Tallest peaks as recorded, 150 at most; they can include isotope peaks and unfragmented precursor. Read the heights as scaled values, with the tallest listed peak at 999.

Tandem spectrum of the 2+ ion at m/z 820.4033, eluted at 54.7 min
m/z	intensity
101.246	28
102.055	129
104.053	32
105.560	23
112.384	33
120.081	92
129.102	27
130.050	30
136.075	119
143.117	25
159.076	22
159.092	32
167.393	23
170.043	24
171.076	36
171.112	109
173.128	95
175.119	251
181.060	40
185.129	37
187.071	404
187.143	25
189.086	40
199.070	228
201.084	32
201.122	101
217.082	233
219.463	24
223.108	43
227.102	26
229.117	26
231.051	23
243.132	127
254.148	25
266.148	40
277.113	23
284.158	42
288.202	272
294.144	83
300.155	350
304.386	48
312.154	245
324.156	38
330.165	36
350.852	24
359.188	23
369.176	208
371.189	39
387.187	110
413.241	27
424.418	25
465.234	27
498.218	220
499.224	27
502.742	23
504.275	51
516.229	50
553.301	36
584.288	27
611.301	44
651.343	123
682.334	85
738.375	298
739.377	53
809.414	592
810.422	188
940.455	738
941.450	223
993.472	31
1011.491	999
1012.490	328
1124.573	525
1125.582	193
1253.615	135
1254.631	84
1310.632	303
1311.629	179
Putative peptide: ESLGELAMASFSELR
Conf.: very strong
Modifications: none
Formula: C70H114N18O25S
Monoisotopic mass: 1638.7923 Da
Error: -0.2 ppm
Backbone bonds with an ion: 12 of 14
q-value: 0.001
From protein: Protein translocase subunit SecA (PCOR1329_LOCUS881, A0ABN9P939)
Peak annotations: {"1011.491": "y(9)", "940.455": "y(8)", "809.414": "y(7)", "1124.573": "y(10)", "187.071": "int. GE", "300.155": "int. LGE", "1012.490": "y(9) iso1", "1310.632": "y(12)", "738.375": "y(6)", "288.202": "y(2)", "175.119": "y(1)", "312.154": "b(3)-H2O", "217.082": "b(2)", "199.070": "b(2)-H2O", "941.450": "y(8) iso1", "498.218": "b(5)-H2O", "369.176": "b(4)-H2O", "1125.582": "y(10) iso1", "810.422": "y(7) iso1", "1311.629": "y(12) iso1", "1253.615": "y(11)", "102.055": "a(1)", "243.132": "int. EL", "651.343": "y(5)", "387.187": "b(4)", "171.112": "int. LG", "201.122": "int. SL", "173.128": "int. SL-CO", "120.081": "F immonium", "682.334": "b(7)-H2O", "739.377": "y(6) iso1", "504.275": "y(4)", "516.229": "b(5)", "611.301": "b(6)-H2O", "189.086": "a(2)", "371.189": "int. GELA", "185.129": "int. LA", "330.165": "b(3)", "104.053": "M immonium", "993.472": "y(9)-H2O", "413.241": "int. LGEL", "499.224": "b(5)-H2O iso1", "143.117": "int. LG-CO", "359.188": "a(4)", "159.076": "int. AS"}

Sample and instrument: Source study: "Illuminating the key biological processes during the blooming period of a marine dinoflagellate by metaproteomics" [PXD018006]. The analysed material came from Prorocentrum donghaiense. Sample conditions: material: cells (field phytoplankton); setting: coastal sea, dinoflagellate bloom area; extract: tryptic peptides, high-pH reversed-phase fraction. Digestion of the proteins employed trypsin. Note that the data were acquired on Q Exactive HF with HCD fragmentation.